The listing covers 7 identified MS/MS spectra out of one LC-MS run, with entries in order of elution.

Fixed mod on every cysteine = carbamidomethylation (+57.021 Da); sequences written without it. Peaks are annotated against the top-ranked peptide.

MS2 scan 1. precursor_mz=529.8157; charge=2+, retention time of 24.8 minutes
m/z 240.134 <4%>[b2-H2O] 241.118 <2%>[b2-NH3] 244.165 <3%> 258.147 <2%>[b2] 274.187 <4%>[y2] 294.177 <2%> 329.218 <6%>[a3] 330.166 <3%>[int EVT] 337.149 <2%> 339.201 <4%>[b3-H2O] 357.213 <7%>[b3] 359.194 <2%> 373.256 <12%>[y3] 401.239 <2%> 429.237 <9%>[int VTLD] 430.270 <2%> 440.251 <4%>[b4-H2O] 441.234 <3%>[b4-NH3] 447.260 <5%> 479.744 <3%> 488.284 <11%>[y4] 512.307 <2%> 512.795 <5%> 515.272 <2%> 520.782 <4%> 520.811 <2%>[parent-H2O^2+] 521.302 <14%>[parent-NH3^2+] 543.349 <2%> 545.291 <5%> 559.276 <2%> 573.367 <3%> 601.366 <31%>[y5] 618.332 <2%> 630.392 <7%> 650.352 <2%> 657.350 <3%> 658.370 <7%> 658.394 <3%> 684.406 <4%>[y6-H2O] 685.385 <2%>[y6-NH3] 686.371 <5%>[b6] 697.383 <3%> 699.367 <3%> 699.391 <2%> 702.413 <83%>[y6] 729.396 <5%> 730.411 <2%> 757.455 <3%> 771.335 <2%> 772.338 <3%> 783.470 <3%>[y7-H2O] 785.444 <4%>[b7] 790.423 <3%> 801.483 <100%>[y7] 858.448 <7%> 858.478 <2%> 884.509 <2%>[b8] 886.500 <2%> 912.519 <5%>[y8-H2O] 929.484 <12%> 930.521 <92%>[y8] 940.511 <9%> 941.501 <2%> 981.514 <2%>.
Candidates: {"KEVTLDVVR": 0.99}
Modifications: none
Intensity explained: 76%
Backbone bonds with an ion: 8 of 8

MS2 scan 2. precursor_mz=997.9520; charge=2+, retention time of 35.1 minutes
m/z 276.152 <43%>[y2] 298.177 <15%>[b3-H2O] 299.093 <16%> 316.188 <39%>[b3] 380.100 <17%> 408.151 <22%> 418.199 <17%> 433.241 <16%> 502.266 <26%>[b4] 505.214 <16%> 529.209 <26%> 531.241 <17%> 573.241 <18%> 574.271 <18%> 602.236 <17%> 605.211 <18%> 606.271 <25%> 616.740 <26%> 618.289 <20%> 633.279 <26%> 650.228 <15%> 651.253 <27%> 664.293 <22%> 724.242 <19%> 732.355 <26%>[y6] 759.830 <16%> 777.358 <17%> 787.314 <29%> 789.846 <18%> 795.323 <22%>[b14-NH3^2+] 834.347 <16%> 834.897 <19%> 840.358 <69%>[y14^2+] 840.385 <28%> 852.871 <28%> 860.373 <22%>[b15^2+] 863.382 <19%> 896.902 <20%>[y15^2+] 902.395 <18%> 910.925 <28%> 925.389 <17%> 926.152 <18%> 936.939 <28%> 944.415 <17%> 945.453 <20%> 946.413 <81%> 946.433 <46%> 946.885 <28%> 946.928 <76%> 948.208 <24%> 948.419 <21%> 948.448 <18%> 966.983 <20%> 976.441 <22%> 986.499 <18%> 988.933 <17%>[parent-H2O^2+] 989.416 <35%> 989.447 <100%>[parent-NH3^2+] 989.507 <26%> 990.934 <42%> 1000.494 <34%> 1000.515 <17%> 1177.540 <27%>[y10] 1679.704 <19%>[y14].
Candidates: {"TTLWDNSSKDDDNNLEK": 0.90}
Modifications: none
Intensity explained: 26%
Backbone bonds with an ion: 6 of 16

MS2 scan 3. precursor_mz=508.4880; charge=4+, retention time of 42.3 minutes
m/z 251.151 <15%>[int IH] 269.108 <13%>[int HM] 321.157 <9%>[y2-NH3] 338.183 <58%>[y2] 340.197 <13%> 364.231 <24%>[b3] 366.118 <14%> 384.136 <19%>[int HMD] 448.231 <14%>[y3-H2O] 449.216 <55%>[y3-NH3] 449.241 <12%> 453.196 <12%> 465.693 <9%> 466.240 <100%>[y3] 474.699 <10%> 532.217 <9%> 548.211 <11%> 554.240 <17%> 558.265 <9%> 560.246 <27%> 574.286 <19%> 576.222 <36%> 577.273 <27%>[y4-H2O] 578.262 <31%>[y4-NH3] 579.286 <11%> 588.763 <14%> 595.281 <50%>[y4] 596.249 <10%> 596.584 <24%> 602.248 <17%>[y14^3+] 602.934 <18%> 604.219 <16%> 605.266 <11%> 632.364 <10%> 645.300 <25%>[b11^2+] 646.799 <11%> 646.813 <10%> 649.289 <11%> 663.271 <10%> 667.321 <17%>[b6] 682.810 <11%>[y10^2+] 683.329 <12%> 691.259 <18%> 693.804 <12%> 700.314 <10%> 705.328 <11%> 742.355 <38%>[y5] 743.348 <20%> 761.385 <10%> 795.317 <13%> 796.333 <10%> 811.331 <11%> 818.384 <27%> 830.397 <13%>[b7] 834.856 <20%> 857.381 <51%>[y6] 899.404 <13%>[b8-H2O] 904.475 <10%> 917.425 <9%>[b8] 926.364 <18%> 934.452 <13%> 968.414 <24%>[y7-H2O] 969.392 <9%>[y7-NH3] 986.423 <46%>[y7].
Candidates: {"IIHMDGYSKEDFEQYR": 0.99}
Modifications: none
Intensity explained: 55%
Backbone bonds with an ion: 11 of 15

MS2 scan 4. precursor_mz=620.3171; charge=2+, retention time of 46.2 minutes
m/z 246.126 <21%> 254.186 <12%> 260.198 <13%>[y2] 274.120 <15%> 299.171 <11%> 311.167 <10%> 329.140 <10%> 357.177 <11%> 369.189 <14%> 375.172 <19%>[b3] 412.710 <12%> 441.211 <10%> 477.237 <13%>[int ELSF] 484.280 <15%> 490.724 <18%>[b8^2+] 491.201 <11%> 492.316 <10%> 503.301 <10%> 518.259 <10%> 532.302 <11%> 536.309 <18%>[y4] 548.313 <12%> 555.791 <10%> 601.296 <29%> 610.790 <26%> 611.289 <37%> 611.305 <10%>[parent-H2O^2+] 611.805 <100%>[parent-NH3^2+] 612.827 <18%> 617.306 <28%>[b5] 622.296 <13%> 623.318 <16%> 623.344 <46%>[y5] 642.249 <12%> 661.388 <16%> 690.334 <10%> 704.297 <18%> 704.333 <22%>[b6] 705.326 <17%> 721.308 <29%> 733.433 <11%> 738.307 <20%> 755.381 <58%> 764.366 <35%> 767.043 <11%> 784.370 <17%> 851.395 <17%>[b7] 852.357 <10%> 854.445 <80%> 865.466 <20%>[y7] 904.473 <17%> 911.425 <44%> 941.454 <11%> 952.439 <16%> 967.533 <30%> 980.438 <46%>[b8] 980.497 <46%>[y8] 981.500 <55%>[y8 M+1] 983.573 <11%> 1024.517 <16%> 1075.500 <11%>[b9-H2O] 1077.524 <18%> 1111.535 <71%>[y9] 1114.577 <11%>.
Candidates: {"KMDELSFELK": 0.99}
Modifications: none
Intensity explained: 39%
Backbone bonds with an ion: 7 of 9

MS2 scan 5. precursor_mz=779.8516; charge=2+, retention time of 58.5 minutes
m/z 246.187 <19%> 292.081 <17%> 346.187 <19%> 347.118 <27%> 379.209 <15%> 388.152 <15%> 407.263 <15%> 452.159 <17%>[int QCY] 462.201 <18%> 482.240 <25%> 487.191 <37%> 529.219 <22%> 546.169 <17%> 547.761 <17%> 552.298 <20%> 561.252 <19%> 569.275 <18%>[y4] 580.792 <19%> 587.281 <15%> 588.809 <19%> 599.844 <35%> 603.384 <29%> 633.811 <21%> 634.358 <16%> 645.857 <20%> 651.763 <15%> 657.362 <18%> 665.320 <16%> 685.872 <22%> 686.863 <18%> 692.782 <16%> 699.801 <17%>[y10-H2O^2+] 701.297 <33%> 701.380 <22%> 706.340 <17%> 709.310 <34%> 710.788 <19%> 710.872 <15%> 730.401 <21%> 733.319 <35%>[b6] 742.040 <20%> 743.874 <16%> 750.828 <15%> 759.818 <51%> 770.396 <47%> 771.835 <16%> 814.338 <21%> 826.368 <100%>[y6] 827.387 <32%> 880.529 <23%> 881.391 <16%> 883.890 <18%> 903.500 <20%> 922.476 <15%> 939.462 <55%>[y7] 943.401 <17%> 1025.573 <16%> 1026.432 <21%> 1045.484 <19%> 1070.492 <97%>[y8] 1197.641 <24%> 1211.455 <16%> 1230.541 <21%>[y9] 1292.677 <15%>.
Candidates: {"AAWCMIEQCYVK": 0.90}
Modifications: only the fixed ones
Intensity explained: 23%
Backbone bonds with an ion: 5 of 11

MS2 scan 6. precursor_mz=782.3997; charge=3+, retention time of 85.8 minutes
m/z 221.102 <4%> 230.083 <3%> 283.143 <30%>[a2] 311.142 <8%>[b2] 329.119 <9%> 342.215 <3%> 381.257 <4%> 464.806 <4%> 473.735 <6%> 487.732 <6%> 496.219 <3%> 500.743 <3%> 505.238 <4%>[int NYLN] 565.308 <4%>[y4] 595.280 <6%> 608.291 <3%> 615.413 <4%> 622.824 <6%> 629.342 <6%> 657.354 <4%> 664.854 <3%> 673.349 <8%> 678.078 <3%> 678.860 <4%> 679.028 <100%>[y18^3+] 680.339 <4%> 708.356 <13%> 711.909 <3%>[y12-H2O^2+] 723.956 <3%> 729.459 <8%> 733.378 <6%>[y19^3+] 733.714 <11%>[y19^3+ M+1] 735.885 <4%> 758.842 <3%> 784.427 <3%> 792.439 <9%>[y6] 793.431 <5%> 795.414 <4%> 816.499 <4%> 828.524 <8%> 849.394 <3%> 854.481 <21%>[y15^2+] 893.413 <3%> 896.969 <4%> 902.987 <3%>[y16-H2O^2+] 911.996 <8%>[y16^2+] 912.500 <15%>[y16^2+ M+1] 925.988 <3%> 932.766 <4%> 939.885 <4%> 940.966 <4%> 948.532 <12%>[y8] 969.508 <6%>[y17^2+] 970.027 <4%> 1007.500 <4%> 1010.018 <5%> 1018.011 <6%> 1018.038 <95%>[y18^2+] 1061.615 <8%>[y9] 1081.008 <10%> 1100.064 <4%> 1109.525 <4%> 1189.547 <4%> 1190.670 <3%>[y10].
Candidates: {"FYPDDPAVLHELGVINYLNR": 0.90}
Modifications: none
Intensity explained: 61%
Backbone bonds with an ion: 10 of 19

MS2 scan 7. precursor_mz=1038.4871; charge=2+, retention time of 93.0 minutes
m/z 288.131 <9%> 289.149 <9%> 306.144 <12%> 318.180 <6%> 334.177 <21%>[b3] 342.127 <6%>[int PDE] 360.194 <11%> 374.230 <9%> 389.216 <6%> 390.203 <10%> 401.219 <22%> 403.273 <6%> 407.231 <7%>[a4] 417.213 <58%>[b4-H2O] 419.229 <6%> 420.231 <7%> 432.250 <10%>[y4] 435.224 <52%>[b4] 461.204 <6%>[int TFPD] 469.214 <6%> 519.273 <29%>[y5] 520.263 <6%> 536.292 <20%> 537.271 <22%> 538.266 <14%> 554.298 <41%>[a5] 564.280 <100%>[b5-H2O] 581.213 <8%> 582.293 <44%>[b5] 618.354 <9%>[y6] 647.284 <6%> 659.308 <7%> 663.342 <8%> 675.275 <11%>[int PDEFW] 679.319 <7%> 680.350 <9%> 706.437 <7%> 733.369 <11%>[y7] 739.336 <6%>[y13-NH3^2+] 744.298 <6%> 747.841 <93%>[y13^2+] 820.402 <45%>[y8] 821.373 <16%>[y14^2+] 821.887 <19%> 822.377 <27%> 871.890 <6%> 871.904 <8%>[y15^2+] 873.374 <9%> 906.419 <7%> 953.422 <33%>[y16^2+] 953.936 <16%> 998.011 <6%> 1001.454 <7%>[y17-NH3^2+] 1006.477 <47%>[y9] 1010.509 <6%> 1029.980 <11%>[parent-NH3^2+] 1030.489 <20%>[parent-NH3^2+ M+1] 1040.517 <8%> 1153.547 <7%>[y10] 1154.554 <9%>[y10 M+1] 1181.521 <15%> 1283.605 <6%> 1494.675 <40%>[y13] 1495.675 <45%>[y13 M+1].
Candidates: {"GLYTFPDEFWSDVSDVAK": 0.99}
Modifications: none
Intensity explained: 69%
Backbone bonds with an ion: 11 of 17

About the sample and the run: Sample: Adineta vaga. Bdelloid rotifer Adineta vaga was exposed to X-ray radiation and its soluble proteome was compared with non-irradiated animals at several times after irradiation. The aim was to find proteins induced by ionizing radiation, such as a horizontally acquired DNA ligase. Sample conditions: material: whole animal soluble protein extract. The enzyme used for digestion was trypsin. Acquisition was done on timsTOF Pro.